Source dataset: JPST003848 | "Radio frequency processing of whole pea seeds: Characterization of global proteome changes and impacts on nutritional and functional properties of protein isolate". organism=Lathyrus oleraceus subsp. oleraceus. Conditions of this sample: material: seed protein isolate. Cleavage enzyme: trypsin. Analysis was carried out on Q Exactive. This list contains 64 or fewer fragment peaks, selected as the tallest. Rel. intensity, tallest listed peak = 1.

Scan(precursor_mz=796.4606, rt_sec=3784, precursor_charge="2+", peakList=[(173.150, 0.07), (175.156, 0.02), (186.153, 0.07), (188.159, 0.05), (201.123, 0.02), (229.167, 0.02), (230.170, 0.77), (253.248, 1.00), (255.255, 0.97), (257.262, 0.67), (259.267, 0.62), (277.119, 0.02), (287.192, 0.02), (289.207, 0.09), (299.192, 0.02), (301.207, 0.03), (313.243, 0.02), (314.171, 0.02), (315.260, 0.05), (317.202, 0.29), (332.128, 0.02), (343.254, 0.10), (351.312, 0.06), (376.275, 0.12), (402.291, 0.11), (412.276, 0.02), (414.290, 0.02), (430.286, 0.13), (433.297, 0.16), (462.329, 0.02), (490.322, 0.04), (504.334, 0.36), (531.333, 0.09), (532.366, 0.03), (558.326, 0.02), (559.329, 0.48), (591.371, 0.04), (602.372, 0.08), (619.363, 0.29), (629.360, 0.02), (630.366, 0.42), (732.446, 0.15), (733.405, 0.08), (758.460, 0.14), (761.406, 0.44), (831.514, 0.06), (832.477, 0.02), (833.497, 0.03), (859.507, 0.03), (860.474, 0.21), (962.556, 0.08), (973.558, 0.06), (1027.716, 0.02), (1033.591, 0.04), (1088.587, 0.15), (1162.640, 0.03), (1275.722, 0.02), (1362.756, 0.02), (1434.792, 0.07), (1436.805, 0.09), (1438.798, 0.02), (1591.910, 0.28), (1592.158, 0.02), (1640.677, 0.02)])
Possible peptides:
1. [TMT6plex]-SLEAMVIDAGK[TMT6plex]	99%
Chemical formula: C64[13C]8H124N14[15N]2O21S; Mass error: +0.6 ppm; Intensity explained: 52%; Backbone bonds with an ion: 10 of 10; Measured neutral mass: 1590.907 Da; Stretches of unproven order: none
Ions assigned: 230.170 = tag ion, 289.207 = a1, 314.171 = int(LEA), 317.202 = b1, 332.128 = int(EAM), 376.275 = y1, 402.291 = a2, 412.276 = b2-H2O, 430.286 = b2, 433.297 = y2, 504.334 = y3, 531.333 = a3, 559.329 = b3, 602.372 = a4, 619.363 = y4, 629.360 = y10-H2O++, 630.366 = b4, 732.446 = y5, 761.406 = b5, 831.514 = y6, 832.477 = a6, 860.474 = b6, 962.556 = y7, 973.558 = b7, 1033.591 = y8, 1088.587 = b8, 1162.640 = y9, 1275.722 = y10, 1591.910 = p